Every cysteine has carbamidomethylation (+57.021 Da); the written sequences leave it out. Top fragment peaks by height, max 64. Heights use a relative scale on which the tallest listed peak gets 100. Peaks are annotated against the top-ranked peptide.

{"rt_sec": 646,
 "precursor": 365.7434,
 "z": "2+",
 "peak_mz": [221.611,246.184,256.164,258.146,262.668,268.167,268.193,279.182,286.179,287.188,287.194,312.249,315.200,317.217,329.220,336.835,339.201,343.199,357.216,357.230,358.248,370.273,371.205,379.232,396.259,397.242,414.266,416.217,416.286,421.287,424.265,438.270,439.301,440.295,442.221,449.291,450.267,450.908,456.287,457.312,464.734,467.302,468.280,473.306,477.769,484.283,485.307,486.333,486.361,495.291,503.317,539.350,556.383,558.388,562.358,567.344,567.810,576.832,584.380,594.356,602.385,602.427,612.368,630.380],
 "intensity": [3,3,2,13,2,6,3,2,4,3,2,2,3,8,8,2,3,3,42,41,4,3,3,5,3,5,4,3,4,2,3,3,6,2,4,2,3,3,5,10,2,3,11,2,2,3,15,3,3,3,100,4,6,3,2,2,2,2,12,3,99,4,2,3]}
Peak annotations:
- 246.184: y2
- 317.217: y3
- 416.286: y4
- 503.317: y5
- 602.385: y6
- 315.200: b3
- 414.266: b4
- 485.307: b5
- 584.380: b6
- 396.259: b4-H2O
- 397.242: b4-NH3
- 467.302: b5-H2O
- 468.280: b5-NH3
- 567.344: b6-NH3
- 457.312: a5
- 556.383: a6
- 357.230: precursor-NH3 2+
- 258.146: internal SVA
Candidate: KVSVAVK - 0.99
Chemical formula: C33H63N9O9; Mass error: -3.6 ppm; Intensity explained: 65%; Bonds covered: 6 of 6; Measured neutral mass: 729.472 Da

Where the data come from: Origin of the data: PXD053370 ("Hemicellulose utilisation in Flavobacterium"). Organism(s): Flavobacterium sp. F52. Conditions of this sample: material: whole cells; medium: minimal A medium with glucose. Protease: trypsin. The experiment used Orbitrap Fusion as its mass spectrometer.